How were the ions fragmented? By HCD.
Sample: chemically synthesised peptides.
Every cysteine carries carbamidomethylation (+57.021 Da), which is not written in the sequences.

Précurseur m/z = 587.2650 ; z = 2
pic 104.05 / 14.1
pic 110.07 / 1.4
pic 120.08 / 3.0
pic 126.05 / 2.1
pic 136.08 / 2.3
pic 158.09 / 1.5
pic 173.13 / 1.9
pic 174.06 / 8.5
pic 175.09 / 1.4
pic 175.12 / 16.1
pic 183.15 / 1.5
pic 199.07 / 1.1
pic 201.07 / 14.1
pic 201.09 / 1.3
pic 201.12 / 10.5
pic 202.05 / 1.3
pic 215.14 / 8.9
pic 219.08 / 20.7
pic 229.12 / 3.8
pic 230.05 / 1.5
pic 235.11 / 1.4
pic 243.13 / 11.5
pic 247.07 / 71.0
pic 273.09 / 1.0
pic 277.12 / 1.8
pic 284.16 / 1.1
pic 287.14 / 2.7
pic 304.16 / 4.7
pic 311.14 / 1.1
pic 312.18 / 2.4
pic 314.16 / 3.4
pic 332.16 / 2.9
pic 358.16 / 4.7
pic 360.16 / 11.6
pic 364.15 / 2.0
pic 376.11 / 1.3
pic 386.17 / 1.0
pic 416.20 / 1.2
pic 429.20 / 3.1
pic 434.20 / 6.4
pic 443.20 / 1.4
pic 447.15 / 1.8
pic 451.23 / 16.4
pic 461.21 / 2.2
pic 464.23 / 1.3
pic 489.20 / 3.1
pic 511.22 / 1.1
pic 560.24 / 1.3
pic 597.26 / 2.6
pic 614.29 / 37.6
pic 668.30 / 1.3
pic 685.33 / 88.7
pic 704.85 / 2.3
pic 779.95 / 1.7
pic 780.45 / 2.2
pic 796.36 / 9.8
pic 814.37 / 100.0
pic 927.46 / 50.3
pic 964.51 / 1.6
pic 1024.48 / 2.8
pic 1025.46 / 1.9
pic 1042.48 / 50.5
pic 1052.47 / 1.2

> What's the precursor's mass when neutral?
The m/z less the proton mass (1.00728), all multiplied by 2, is 1172.515 Da.

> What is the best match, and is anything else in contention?
MDIEAYFER (confident, 99%)

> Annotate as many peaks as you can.
mz,ion
104.05,immonium M
120.08,immonium F
136.08,immonium Y
158.09,y1-NH3
175.12,y1
201.09,internal-EA
201.12,internal-DI-CO
215.14,internal-IE-CO
219.08,a2
229.12,internal-DI
235.11,internal-AY
243.13,internal-IE
247.07,b2
277.12,internal-FE
287.14,y2-NH3
304.16,y2
311.14,internal-YF
332.16,a3
358.16,internal-DIE
360.16,b3
364.15,internal-EAY
429.20,internal-DIEA
434.20,y3-NH3
451.23,y3
461.21,a4
464.23,y7^2+
489.20,b4
511.22,internal-EAYF
560.24,b5
597.26,y4-NH3
614.29,y4
668.30,y5-NH3
685.33,y5
796.36,y6-H2O
814.37,y6
927.46,y7
1025.46,y8-NH3
1042.48,y8